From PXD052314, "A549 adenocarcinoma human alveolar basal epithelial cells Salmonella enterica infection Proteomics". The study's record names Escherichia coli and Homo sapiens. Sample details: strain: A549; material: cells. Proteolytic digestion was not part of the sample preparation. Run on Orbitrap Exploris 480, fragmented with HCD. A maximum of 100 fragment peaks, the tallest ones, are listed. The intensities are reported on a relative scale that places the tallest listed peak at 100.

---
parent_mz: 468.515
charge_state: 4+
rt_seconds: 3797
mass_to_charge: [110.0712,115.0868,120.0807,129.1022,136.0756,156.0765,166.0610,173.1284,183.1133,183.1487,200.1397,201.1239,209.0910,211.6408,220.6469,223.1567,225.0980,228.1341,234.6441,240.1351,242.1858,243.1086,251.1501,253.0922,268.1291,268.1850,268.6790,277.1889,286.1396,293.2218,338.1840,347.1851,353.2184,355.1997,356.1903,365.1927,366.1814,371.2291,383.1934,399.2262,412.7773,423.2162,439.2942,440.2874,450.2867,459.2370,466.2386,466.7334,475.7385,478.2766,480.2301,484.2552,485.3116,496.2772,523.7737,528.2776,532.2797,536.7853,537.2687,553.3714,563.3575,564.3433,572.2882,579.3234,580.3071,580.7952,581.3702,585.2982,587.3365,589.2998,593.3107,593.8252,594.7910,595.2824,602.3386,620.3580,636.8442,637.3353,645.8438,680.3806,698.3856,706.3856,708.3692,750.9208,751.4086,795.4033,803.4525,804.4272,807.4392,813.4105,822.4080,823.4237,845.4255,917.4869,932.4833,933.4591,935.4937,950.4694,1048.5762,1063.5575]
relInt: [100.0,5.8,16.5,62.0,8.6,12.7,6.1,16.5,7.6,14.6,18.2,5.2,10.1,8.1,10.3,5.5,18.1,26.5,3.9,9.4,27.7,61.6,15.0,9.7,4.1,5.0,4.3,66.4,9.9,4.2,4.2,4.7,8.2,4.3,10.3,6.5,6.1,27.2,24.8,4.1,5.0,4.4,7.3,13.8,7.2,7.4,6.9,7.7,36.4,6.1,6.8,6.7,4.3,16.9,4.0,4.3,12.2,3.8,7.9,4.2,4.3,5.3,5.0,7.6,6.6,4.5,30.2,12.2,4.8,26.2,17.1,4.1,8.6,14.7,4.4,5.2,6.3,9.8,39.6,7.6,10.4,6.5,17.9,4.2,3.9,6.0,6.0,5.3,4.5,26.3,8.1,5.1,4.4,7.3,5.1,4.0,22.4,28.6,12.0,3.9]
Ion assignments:
- imm. H, 110.0712
- LN-28 internal, 200.1397
- IH-28 internal, 223.1567
- y2-18, 225.0980
- LN internal, 228.1341
- b4^2, 234.6441
- b2, 242.1858
- y2, 243.1086
- IH internal, 251.1501
- HD internal, 253.0922
- y3-18, 338.1840
- b3-18, 353.2184
- KEP internal, 355.1997
- y3, 356.1903
- NIH internal, 365.1927
- b3, 371.2291
- y4-18, 466.2386
- y8-18^2, 466.7334
- y8^2, 475.7385
- LNIH internal, 478.2766
- y4, 484.2552
- y9-17^2, 523.7737
- y9^2, 532.2797
- a5, 553.3714
- b5-18, 563.3575
- b5-17, 564.3433
- y10-17^2, 580.7952
- b5, 581.3702
- y5, 585.2982
- b10^2, 587.3365
- y10^2, 589.2998
- y11-18^2, 636.8442
- y11-17^2, 637.3353
- y11^2, 645.8438
- y6-18, 680.3806
- y6, 698.3856
- y13^2, 750.9208
- y7-18, 795.4033
- y7, 813.4105
- y8, 950.4694
- y9, 1063.5575
Suggested sequence: LKEPILNIHDLTQIHS [near certain]
Monoisotopic mass: 1870.0312 Da
Matched intensity: 52%
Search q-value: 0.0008
Neutral mass: 1870.031 Da